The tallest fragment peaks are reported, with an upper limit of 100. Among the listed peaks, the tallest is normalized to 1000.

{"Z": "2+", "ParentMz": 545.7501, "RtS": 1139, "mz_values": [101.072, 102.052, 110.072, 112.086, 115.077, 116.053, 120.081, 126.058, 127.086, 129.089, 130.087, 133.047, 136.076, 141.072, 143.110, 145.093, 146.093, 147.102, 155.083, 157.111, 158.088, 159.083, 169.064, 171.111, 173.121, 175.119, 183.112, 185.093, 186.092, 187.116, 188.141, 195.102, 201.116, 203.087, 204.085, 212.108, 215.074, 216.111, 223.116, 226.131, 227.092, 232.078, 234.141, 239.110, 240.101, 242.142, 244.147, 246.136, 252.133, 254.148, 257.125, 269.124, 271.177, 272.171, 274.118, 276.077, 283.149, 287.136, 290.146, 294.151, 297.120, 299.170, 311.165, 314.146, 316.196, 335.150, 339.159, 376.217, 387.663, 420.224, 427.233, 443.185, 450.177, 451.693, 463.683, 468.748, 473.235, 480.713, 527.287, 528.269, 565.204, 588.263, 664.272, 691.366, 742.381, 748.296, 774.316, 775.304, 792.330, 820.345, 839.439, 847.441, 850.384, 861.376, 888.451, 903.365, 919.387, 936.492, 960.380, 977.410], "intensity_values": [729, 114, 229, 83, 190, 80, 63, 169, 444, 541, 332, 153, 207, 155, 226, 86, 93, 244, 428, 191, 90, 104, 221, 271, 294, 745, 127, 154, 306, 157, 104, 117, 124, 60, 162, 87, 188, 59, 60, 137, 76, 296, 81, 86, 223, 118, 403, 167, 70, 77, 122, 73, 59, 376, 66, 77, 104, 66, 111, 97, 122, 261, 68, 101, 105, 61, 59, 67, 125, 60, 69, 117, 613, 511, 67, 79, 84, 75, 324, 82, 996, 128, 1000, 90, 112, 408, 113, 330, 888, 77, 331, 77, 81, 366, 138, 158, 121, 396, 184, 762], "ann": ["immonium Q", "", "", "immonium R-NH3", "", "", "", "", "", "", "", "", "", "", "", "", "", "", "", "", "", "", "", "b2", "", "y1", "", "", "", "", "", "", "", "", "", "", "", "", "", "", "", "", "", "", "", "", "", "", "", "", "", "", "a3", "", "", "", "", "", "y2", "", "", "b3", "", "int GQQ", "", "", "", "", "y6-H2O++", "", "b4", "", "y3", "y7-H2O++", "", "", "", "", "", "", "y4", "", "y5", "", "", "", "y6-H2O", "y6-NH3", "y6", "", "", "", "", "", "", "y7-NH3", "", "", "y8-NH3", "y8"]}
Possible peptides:
  LGQQVDC[Carbamidomethyl]DR - confident, 99%
Formula: C42H71N15O17S
Intensity explained: 39%
Backbone bonds with an ion: 8 of 8
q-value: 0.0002
Protein: Mucin-5B (MUC5B, Q9HC84)
Location: 1393-1401
Protein's organism: Homo sapiens
Measured neutral mass: 1089.486 Da

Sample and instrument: Origin (species): Homo sapiens. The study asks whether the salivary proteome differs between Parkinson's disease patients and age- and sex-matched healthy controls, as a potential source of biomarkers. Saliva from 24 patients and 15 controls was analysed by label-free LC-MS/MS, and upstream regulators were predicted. Conditions of this sample: material: saliva. The sample was digested using trypsin. The instrument was Q Exactive.